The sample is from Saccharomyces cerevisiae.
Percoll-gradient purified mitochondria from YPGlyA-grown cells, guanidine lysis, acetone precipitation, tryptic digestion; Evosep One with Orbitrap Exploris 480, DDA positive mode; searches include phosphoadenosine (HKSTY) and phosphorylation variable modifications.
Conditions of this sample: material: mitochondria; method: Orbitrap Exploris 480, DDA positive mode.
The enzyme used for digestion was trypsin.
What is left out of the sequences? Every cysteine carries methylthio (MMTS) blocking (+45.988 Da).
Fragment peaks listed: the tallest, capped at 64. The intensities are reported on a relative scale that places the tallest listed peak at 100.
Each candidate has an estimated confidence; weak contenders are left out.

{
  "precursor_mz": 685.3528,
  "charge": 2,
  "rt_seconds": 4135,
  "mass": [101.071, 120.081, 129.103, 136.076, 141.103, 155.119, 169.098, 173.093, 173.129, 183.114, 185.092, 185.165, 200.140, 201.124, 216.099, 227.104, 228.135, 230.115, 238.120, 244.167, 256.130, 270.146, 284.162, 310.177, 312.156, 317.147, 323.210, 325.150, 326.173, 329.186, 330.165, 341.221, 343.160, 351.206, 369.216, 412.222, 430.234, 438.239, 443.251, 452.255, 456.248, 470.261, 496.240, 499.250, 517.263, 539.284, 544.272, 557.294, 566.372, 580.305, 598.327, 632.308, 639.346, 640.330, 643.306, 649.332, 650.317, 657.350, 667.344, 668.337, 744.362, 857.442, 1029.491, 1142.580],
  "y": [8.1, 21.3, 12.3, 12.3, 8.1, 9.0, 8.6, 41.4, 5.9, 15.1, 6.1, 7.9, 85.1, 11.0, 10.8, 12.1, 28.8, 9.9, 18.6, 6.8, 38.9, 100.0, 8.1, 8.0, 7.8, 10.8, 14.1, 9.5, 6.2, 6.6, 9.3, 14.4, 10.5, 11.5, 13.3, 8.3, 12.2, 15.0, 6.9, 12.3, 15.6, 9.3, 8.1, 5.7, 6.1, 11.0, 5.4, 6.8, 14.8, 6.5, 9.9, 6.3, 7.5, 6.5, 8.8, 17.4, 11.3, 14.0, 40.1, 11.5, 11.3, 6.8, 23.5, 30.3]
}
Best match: NILGDITFADYK
Estimated probability: 99%
Modifications: none | Elemental formula: C63H96N14O20 | Bonds covered: 7 of 11 | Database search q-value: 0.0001 | Source protein: Sporulation protein RMD8 (RMD8, P43620) | Location: 447-458 | Precursor neutral mass: 1368.691 Da
Ions assigned: 310.177 is y2 | 496.240 is y4 | 643.306 is y5 | 744.362 is y6 | 857.442 is y7 | 1029.491 is y9 | 1142.580 is y10 | 228.135 is b2 | 341.221 is b3 | 129.103 is y1-H2O | 323.210 is b3-H2O | 200.140 is a2 | 120.081 is imm. F | 136.076 is imm. Y
Probably mixed in: ISEIVDISQLPPG, charge 2, m/z 684.37; its peaks: 173.093 is y2 | 201.124 is b2 | 270.146 is y3 | 330.165 is b3 | 443.251 is b4 | 657.350 is b6